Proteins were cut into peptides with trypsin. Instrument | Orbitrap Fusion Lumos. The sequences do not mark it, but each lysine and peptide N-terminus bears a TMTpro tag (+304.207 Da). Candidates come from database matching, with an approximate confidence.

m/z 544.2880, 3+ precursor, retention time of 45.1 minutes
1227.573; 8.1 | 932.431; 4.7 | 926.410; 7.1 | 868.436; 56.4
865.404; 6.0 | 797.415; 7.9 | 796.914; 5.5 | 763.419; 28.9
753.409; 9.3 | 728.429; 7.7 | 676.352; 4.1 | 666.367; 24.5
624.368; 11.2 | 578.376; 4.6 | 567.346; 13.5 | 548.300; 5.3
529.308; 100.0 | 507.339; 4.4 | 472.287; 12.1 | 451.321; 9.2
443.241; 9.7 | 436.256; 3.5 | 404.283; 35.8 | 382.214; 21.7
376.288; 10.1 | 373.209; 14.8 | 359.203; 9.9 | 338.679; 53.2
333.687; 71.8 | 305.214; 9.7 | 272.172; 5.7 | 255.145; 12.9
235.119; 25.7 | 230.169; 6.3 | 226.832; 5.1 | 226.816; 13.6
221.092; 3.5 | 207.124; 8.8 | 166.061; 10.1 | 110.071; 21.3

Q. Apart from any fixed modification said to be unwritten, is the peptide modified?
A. None.

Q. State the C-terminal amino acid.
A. Arginine [R].

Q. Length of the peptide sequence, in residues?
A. A total of 12 residues.

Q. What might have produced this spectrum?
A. VYGEDPHGLSPR, 0.99

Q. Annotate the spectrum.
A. 529.308 y5 | 333.687 y6++ | 868.436 b5 | 404.283 b1 | 763.419 y7 | 235.119 PH internal | 666.367 y6 | 382.214 y7++ | 110.071 imm(H) | 373.209 y7-H2O++ | 567.346 b2 | 255.145 y2-NH3 | 472.287 y4 | 624.368 b3 | 376.288 a1 | 359.203 y3 | 305.214 tag ion | 753.409 b4 | 207.124 PH-CO internal | 1227.573 y11 | 272.172 y2 | 221.092 YG internal